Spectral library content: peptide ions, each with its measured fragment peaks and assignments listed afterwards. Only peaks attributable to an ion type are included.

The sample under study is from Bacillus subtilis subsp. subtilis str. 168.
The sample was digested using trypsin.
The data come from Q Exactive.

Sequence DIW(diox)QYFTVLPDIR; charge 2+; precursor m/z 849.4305
136.076 3 immonium Y
175.120 12 y1
201.124 31 a2
229.119 14 b2
288.203 100 y2
347.135 27 internal-W(diox)Q
447.187 7 b3
483.259 3 y4-NH3
500.284 49 y4
510.202 5 internal-W(diox)QY
575.248 8 b4
613.368 26 y5
712.441 13 y6
738.313 5 b5
813.485 36 y7
960.554 53 y8
1123.621 31 y9
1234.644 4 y10-NH3
1251.687 12 y10
Estimated confidence: high, 90%

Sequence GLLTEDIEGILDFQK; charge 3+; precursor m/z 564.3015
102.056 12 immonium E
120.081 46 immonium F
129.102 17 y1-H2O
143.118 100 a2
147.113 13 y1
171.113 45 b2
201.124 24 internal-DI-CO
215.139 8 internal-LT
229.119 13 internal-DI
275.168 6 y2
284.199 11 b3
346.126 15 internal-TED
422.239 9 y3
537.262 11 y4
650.351 31 y5
820.456 21 y7
949.501 8 y8
Estimated confidence: very high, 99%

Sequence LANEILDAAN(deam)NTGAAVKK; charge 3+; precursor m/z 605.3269
129.103 82 y1-H2O
130.087 18 y1-NH3
147.113 37 y1
157.134 100 a2
185.129 61 b2
275.208 25 y2
299.173 21 b3
300.154 8 internal-LDA
315.130 30 internal-ANE
357.176 45 internal-NEI
400.221 13 a4
411.184 8 b4-NH3
428.215 48 b4
445.309 11 y4
452.246 6 y9^2+
470.262 7 internal-NEIL
541.296 7 b5
573.372 14 y6
580.802 11 y12^2+
637.345 11 y13^2+
674.421 19 y7
769.414 8 b7
788.457 34 y8
815.436 9 y16^2+
903.489 54 y9
974.527 27 y10
1160.590 43 y12
1273.667 20 y13
Estimated confidence: high, 95%

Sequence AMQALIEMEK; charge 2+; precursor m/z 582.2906
101.071 58 immonium Q
104.053 24 immonium M
129.102 56 y1-H2O
130.086 18 y1-NH3
147.113 49 y1
175.090 100 a2
203.085 23 b2
258.145 32 y2-H2O
276.154 22 y2
331.144 13 b3
402.178 14 b4
407.198 30 y3
472.248 13 y8-H2O^2+
536.238 28 y4
649.315 14 y5
762.405 21 y6
833.447 46 y7
Estimated confidence: high, 90%

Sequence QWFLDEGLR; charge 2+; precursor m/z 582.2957
102.056 5 immonium E
120.081 100 immonium F
158.093 6 y1-NH3
159.092 30 immonium W
175.119 23 y1
287.151 14 a2
297.136 23 b2-H2O
345.225 10 y3
474.267 26 y4
589.292 30 y5
672.312 6 b5-H2O
702.380 35 y6
849.449 48 y7
Estimated confidence: very high, 99%

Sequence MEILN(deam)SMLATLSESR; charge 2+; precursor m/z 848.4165
104.054 3 immonium M
175.120 4 y1
185.128 2 internal-LA
233.097 16 a2
243.133 2 internal-EI
245.131 2 internal-ML
261.091 100 b2
262.150 3 y2
374.176 36 b3
591.318 2 y5
692.359 10 y6
763.399 12 y7
876.484 10 y8
1007.518 14 y9
1094.561 11 y10
1209.582 62 y11
1322.665 30 y12
1435.754 4 y13
Estimated confidence: very high, 99%